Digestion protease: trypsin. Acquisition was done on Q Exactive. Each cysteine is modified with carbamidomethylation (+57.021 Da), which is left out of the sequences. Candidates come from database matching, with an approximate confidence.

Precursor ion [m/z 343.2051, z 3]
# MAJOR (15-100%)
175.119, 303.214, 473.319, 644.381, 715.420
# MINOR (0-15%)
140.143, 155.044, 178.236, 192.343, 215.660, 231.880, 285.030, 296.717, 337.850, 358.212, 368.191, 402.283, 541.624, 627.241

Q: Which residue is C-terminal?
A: That is arginine (R).

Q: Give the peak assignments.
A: {"175.119": "y1", "303.214": "y2", "358.212": "y7^2", "402.283": "y3", "473.319": "y4", "644.381": "y6", "715.420": "y7"}

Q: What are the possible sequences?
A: LQAAGNAVKR
Posterior probability: 99%

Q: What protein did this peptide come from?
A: Talin-1 (TLN1, Q9Y490), residues 2456 to 2465 (not unique: other genes encoding it, 1).